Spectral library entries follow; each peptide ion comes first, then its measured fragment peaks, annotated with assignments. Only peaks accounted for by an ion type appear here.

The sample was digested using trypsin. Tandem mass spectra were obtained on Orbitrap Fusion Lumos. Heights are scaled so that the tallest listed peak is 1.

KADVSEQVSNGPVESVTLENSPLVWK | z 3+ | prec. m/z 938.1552
101.071(0.07) "imm Q"
127.086(0.07) "internal GP-CO"
129.102(0.14) "y1-H2O"
130.086(0.14) "y1-NH3"
147.112(0.18) "y1"
155.081(0.09) "internal GP"
159.091(0.08) "imm W"
169.133(0.29) "internal PV-CO"
183.149(0.16) "internal PL-CO"
185.092(0.09) "internal SP"
187.144(0.17) "internal TL-CO"
197.128(0.14) "internal PV"
201.122(0.09) "internal VT"
202.081(0.07) "internal SN"
211.143(0.13) "internal PL"
215.139(0.12) "internal TL"
217.082(0.09) "internal SE"
229.118(0.07) "internal VE"
243.134(0.08) "internal LE"
286.141(0.12) "internal ADV"
298.141(0.07) "b3-NH3"
298.177(0.07) "internal SPL"
310.213(0.16) "internal PLV"
315.164(0.23) "b3"
326.171(0.14) "internal PVE"
333.191(1.00) "y2"
345.139(0.11) "internal SEQ"
386.241(0.06) "a4"
412.221(0.07) "internal NSPL"
414.234(0.26) "b4"
432.260(0.28) "y3"
444.208(0.10) "internal VSEQ"
598.280(0.09) "b12-NH3++"
606.790(0.08) "b12++"
612.294(0.11) "b6-H2O"
630.305(0.18) "b6"
642.400(0.68) "y5"
740.359(0.07) "b7-H2O"
758.368(0.42) "b7"
826.445(0.07) "y7-NH3"
829.434(0.09) "a8"
843.470(0.43) "y7"
857.435(0.72) "b8"
944.467(0.33) "b9"
954.496(0.08) "y8-H2O"
955.487(0.06) "y8-NH3"
972.509(0.64) "y8"
1058.508(0.29) "b10"
1085.597(0.39) "y9"
1115.531(0.92) "b11"
1186.643(0.94) "y10"
1311.652(0.22) "b13"
1372.748(0.11) "y12"
1484.760(0.06) "y13-NH3"
Est. probability: 90%